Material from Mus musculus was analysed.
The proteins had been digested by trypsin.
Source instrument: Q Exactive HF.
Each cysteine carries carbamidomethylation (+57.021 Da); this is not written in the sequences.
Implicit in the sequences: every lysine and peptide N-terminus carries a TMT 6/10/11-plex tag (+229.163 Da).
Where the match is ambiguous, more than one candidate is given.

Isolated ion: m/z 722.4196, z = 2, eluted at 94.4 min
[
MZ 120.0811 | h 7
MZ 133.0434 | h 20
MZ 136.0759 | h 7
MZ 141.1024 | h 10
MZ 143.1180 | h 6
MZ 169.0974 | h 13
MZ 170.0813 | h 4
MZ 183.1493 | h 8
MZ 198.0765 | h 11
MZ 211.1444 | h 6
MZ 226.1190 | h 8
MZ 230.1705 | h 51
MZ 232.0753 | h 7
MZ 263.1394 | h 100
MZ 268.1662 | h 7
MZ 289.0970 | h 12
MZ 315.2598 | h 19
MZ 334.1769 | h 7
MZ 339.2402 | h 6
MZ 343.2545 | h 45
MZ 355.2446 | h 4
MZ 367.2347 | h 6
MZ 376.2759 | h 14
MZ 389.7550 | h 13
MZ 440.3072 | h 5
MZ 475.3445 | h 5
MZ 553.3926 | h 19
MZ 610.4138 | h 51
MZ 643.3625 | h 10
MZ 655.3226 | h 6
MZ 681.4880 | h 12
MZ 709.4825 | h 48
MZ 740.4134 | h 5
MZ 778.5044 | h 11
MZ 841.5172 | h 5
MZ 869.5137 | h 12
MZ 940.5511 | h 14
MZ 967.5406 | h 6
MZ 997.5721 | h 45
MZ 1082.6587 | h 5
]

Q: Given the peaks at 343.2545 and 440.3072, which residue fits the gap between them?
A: Spacing 97.0527 -> proline (P), residue mass 97.0528.

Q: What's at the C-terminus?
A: F, that is, phenylalanine.

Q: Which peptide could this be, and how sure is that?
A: LPLGVCAGIAPF
Posterior probability: 99%

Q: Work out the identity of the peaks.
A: {"263.1394": "y2", "334.1769": "y3", "343.2545": "b1", "440.3072": "b2", "553.3926": "b3", "610.4138": "b4", "709.4825": "b5", "869.5137": "b6", "940.5511": "b7", "997.5721": "b8", "315.2598": "a1", "681.4880": "a5", "841.5172": "a6", "141.1024": "AP-CO internal", "169.0974": "AP internal", "183.1493": "PL-CO internal", "211.1444": "PL internal", "232.0753": "CA internal", "268.1662": "PLG internal", "289.0970": "CAG internal", "367.2347": "PLGV internal", "120.0811": "immonium F", "133.0434": "immonium C(cam)", "230.1705": "intact tag"}

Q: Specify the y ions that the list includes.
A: y2 and y3.

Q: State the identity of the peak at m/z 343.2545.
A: The ion b1 accounts for m/z 343.2545: the first residue (L), charge 1+.